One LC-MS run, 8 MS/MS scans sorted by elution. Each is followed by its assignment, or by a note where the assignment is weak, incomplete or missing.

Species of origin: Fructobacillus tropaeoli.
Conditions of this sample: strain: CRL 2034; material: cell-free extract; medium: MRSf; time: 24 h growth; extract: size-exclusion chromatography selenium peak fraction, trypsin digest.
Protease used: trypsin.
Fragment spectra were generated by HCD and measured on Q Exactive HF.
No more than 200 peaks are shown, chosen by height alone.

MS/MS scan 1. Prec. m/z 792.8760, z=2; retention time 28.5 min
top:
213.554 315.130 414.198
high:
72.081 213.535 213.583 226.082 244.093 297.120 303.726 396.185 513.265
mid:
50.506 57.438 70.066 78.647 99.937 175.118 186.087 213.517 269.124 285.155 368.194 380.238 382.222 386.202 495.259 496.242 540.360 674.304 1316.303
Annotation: 70.07 immonium P, 72.08 immonium V, 175.12 y1, 186.09 int NA, 226.08 b2-H2O, 244.09 b2, 285.16 int NAV, 297.12 b3-H2O, 315.13 b3, 386.20 a4, 396.19 b4-H2O, 414.20 b4, 495.26 b5-H2O, 496.24 b5-NH3, 513.27 b5, 674.30 y6
Peptide candidates:
1. ENAVVVSPDHGGM[+15.9949]TR, probability 0.90

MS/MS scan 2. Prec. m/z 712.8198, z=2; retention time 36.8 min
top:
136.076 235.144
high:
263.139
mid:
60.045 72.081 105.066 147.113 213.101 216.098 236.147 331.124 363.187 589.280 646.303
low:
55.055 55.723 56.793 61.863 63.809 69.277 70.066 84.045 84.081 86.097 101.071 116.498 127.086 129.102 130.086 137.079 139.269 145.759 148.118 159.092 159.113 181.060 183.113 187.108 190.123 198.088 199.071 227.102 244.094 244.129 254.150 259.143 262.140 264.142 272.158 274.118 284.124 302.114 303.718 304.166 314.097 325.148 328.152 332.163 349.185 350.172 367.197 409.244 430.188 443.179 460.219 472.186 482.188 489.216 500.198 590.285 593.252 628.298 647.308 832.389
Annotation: 60.05 immonium S, 70.07 immonium P, 72.08 immonium V, 84.05 immonium E-H2O, 84.08 immonium K-NH3, 101.07 immonium Q, 129.10 y1-H2O, 130.09 y1-NH3, 136.08 immonium Y, 137.08 immonium Y isotope, 147.11 y1, 148.12 y1 isotope, 159.09 immonium W, 159.11 int VS-CO, 187.11 int VS, 198.09 int SQ-H2O, 216.10 int SQ, 227.10 int PE, 235.14 a2, 236.15 a2 isotope, 244.09 int QD, 244.13 y2-H2O, 262.14 y2, 263.14 b2, 264.14 b2 isotope, 274.12 int DW-CO, 284.12 int GPE, 302.11 int DW, 328.15 int PET, 331.12 int SQD, 332.16 b3-H2O, 350.17 b3, 363.19 y3, 443.18 int PETD, 460.22 b4-H2O, 589.28 y5, 590.29 y5 isotope, 593.25 b5, 628.30 y6-H2O, 646.30 y6, 647.31 y6 isotope, 832.39 y7
Peptide candidates:
1. YVSQDWGPETDK, probability 0.99

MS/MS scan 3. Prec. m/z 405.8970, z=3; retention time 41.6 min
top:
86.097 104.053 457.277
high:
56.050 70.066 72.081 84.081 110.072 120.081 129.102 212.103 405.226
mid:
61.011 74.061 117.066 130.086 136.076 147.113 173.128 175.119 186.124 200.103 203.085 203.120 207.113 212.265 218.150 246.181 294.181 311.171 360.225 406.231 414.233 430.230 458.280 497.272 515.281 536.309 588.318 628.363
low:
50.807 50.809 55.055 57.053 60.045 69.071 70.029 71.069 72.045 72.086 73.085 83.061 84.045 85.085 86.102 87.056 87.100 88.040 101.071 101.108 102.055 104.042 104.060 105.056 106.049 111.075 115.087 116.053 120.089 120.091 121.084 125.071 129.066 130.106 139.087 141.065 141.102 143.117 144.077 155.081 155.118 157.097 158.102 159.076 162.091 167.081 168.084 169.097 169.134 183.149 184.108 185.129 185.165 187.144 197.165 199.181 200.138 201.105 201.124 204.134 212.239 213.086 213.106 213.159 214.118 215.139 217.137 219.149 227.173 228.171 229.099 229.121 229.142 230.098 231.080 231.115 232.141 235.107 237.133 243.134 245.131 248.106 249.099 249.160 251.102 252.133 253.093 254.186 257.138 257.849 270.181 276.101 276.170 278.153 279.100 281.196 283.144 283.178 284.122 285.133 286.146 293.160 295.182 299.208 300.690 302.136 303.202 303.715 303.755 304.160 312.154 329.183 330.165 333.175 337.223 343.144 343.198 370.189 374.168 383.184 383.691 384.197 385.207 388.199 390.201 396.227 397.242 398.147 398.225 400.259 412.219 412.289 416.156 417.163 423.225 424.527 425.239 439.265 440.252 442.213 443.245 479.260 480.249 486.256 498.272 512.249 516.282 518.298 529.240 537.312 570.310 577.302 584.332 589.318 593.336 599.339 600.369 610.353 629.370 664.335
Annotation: 70.07 immonium P, 71.07 immonium P isotope, 72.08 immonium V, 73.09 immonium V isotope, 74.06 y1++, 84.08 immonium K-NH3, 85.09 immonium K-NH3 isotope, 86.10 immonium L/I, 87.06 immonium N, 87.10 immonium L/I isotope, 88.04 immonium D, 101.11 immonium K, 104.05 immonium M, 105.06 immonium M isotope, 129.10 y1-H2O, 130.09 y1-NH3, 130.11 y1-H2O isotope, 141.10 b3-H2O++, 147.11 y1, 169.10 b2-NH3, 184.11 int PN-CO, 186.12 b2, 187.14 int TL-CO, 201.11 int MP-CO, 201.12 int LD-CO, 212.10 int PN, 214.12 int NV, 215.14 int TL, 217.14 int LM-CO, 228.17 y2-H2O, 229.10 int MP, 229.12 int LD, 229.14 y4++, 245.13 int LM, 246.18 y2, 281.20 b3-H2O, 286.15 y5-NH3++, 299.21 b3, 311.17 int PNV, 312.15 int LDT-H2O, 330.17 int LDT, 343.14 int MPN, 343.20 y3-NH3, 360.23 y3, 396.23 b4-H2O, 414.23 b4, 439.27 y4-H2O, 440.25 y4-NH3, 442.21 int MPNV, 457.28 y4, 458.28 y4 isotope, 497.27 b5-H2O, 498.27 b5-H2O isotope, 515.28 b5, 516.28 b5 isotope, 588.32 y5, 589.32 y5 isotope, 600.37 a6, 610.35 b6-H2O, 628.36 b6, 629.37 b6 isotope
Peptide candidates:
1. GKLDTLMPNVK, probability 0.99

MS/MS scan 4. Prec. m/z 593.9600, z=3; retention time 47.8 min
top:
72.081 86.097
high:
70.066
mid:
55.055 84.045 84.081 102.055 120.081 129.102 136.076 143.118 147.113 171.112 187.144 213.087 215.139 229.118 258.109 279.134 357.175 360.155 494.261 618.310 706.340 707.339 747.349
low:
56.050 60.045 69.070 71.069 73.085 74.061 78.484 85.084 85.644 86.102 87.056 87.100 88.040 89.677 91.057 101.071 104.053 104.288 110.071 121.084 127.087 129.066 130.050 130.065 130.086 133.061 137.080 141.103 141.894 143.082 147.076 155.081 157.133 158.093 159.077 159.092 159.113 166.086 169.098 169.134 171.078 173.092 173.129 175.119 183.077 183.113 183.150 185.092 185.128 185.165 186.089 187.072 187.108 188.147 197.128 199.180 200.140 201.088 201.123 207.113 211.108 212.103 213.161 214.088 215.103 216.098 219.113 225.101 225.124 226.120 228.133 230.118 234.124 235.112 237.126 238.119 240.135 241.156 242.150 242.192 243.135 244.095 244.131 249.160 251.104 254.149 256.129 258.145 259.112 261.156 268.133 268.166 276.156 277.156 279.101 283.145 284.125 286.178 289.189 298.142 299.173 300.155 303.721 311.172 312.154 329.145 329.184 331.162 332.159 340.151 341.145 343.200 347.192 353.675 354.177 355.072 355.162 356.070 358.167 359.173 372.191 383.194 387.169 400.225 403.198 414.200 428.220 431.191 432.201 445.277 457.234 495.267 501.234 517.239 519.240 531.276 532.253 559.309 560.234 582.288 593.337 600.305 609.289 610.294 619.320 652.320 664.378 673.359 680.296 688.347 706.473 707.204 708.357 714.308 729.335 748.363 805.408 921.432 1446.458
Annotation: 60.05 immonium S, 70.07 immonium P, 71.07 immonium P isotope, 72.08 immonium V, 73.09 immonium V isotope, 74.06 y1++, 84.05 immonium E-H2O, 84.08 immonium K-NH3, 85.08 immonium K-NH3 isotope, 86.10 immonium L/I, 87.10 immonium L/I isotope, 88.04 immonium D, 102.06 immonium E, 120.08 immonium F, 121.08 immonium F isotope, 129.10 y1-H2O, 130.09 y1-NH3, 147.11 y1, 159.11 int SV-CO, 166.09 b3++, 169.10 int SV-H2O, 169.13 int VP-CO, 173.09 int AE-CO, 183.08 int AE-H2O, 185.09 int PD-CO, 187.11 int SV, 197.13 int VP, 201.09 int AE, 201.12 int VE-CO, 211.11 int VE-H2O, 213.09 int PD, 214.09 int PD isotope, 215.10 int DV, 215.14 int EL-CO, 219.11 int FA, 225.12 int EL-H2O, 226.12 b2-H2O, 229.12 int VE, 243.14 int EL, 244.13 b2, 258.15 y2-H2O, 276.16 y2, 277.16 y2 isotope, 312.15 int DVP, 329.18 y3-H2O, 331.16 b3, 347.19 y3, 353.68 y6++, 354.18 y6++ isotope, 360.16 int PDF, 414.20 b4-H2O, 431.19 int PDFA, 494.26 y4, 495.27 y4 isotope, 501.23 b5-H2O, 519.24 b5, 560.23 int PDFAE, 600.31 b6-H2O, 609.29 y5, 610.29 y5 isotope, 618.31 b6, 706.34 y6, 707.34 y6 isotope, 729.34 b7-H2O, 747.35 b7, 805.41 y7
Peptide candidates:
1. KDSTSVELDVPDFAEK, probability 0.99

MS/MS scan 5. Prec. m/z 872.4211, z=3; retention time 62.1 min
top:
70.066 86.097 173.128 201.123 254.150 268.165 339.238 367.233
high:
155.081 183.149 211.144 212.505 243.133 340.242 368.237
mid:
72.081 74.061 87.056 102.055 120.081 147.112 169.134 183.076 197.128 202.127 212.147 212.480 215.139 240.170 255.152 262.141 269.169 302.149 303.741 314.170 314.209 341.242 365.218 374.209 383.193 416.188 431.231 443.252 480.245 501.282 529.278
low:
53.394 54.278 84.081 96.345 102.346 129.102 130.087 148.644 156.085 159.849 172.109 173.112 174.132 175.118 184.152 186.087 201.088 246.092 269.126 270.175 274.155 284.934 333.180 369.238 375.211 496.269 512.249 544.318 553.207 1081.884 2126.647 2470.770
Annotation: 70.07 immonium P, 74.06 y1++, 84.08 immonium K-NH3, 86.10 immonium L/I, 87.06 immonium N, 102.06 immonium E, 120.08 immonium F, 129.10 y1-H2O, 130.09 y1-NH3, 147.11 y1, 173.13 a2, 174.13 a2 isotope, 201.12 b2, 202.13 b2 isotope, 262.14 y2, 269.13 int NPG, 302.15 int PGF, 314.17 int LEA, 314.21 b3, 333.18 y3, 443.25 b4, 480.25 y4, 496.27 b5-H2O, 512.25 y8-H2O++, 529.28 int PGFNI
Peptide candidates:
1. SLLEANPGFNITTTDYNHFFADK, probability 0.90

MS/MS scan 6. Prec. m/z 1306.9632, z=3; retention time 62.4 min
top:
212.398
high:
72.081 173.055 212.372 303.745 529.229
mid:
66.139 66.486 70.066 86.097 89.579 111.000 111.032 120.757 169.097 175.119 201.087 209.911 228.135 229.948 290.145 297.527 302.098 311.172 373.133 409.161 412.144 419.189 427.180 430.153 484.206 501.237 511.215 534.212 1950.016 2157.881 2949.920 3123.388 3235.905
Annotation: 70.07 immonium P, 72.08 immonium V, 86.10 immonium L/I, 173.06 b2, 175.12 y1, 228.14 int AGV, 290.15 y2, 302.10 b3, 373.13 b4, 412.14 b5-H2O, 419.19 y3, 430.15 b5, 511.22 b6-H2O, 529.23 b6, 534.21 y4
Peptide candidates:
1. GDEAGVVSLDNATRPMSEIGLNVTEGSAPAYIAVDEDR, probability 0.60

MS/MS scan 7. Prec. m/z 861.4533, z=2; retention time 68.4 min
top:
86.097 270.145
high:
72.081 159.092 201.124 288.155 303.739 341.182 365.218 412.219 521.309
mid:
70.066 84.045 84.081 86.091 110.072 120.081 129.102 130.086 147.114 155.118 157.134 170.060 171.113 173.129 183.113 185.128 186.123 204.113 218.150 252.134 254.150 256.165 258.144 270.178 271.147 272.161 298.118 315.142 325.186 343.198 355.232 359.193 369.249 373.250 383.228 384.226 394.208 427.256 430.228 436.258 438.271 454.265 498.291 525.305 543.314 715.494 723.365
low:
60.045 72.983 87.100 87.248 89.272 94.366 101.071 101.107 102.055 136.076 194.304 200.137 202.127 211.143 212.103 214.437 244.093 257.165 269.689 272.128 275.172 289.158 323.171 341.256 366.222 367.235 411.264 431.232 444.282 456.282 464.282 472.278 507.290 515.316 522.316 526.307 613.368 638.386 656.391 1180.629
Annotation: 60.05 immonium S, 72.08 immonium V, 84.08 immonium K-NH3, 86.10 immonium L/I, 87.10 immonium L/I isotope, 101.11 immonium K, 120.08 immonium F, 129.10 y1-H2O, 130.09 y1-NH3, 147.11 y1, 157.13 int LA-CO, 173.13 a2, 183.11 b2-H2O, 185.13 int LA, 200.14 y2-H2O, 201.12 b2, 202.13 b2 isotope, 218.15 y2, 254.15 int SLA-H2O, 256.17 int LAA, 270.15 b3-H2O, 271.15 b3-H2O isotope, 272.16 int SLA, 288.16 b3, 289.16 b3 isotope, 343.20 int SLAA, 359.19 int SSLA, 365.22 y3, 366.22 y3 isotope, 369.25 int LAAL, 383.23 b4-H2O, 444.28 a5, 454.27 b5-H2O, 464.28 y4, 472.28 b5, 515.32 a6, 521.31 y5, 522.32 y5 isotope, 525.31 b6-H2O, 526.31 b6-H2O isotope, 543.31 b6, 638.39 b7-H2O, 656.39 b7, 723.37 y7
Peptide candidates:
1. LSSLAALLDDSDGVFAK, probability 0.98

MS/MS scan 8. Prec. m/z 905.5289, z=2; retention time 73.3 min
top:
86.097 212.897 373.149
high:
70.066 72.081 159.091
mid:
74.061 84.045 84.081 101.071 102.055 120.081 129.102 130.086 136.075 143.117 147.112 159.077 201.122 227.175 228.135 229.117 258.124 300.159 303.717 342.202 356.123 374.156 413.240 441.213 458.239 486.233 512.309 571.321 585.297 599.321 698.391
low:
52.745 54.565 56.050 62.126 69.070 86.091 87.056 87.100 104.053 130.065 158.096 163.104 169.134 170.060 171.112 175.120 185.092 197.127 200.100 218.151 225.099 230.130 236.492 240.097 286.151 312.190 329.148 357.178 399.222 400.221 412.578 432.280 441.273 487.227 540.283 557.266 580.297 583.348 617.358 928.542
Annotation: 70.07 immonium P, 72.08 immonium V, 74.06 immonium T, 84.08 immonium K-NH3, 86.10 immonium L/I, 87.06 immonium N, 87.10 immonium L/I isotope, 129.10 y1-H2O, 130.09 y1-NH3, 147.11 y1, 159.09 immonium W, 201.12 y2-NH3, 218.15 y2, 227.18 int LI, 229.12 int DL, 230.13 a2, 258.12 b2, 312.19 int PLT, 342.20 int DLI, 373.15 b3, 374.16 b3 isotope, 413.24 int ADLI, 432.28 y4, 458.24 a4, 486.23 b4, 571.32 a5, 599.32 b5, 617.36 y6, 698.39 b6, 928.54 y9
Peptide candidates:
1. WADLIVLAPLTANTLAK, probability 0.99